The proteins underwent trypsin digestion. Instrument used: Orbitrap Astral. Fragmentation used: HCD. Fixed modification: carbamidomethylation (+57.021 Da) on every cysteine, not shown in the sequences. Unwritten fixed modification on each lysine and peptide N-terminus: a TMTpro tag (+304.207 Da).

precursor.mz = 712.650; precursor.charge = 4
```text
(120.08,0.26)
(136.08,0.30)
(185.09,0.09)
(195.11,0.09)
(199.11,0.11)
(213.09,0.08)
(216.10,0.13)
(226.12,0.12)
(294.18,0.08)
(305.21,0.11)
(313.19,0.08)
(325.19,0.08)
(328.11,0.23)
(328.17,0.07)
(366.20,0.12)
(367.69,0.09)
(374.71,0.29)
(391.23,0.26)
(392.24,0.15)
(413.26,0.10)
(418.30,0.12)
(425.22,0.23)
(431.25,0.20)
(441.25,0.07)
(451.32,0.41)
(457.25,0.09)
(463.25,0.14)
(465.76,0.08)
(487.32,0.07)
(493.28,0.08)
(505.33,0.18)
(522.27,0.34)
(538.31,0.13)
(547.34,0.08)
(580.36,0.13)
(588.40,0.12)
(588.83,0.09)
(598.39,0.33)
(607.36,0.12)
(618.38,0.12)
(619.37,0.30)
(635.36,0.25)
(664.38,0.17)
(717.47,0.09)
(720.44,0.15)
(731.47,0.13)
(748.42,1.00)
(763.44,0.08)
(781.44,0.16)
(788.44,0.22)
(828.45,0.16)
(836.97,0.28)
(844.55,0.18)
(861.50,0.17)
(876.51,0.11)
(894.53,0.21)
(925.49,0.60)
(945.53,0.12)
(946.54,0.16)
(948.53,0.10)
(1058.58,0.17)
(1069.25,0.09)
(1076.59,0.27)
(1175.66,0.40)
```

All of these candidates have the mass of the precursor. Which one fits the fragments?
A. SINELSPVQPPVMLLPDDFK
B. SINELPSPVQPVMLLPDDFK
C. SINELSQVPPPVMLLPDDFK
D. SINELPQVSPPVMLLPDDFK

Option C, SINELSQVPPPVMLLPDDFK. Matched b and y ions by option: 12 for A, 11 for B, 15 for C and 12 for D.

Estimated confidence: 99%
Fragment annotation: b4 748.42, y5 925.49, y1 451.32, b8 1175.66, internal PPPVM 522.27, y2 598.39, b3 619.37, y12^2+ 836.97, b7 1076.59, immonium F 120.08, internal VPPP 391.23, internal PPPVML 635.36, internal PPVM 425.22, internal PDD 328.11, y11^2+ 788.44, b2 505.33, b7-H2O 1058.58, b5 861.50, y4 828.45, b1 392.24, y5^2+ 463.25, internal SQ 216.10, internal PPVML 538.31, whole tag 305.21, b6 948.53, internal PD-CO 185.09, internal PP 195.11, internal PD 213.09, internal VPP 294.18, internal QVP 325.19, internal PVML 441.25, b2-H2O 487.32, internal PVM 328.17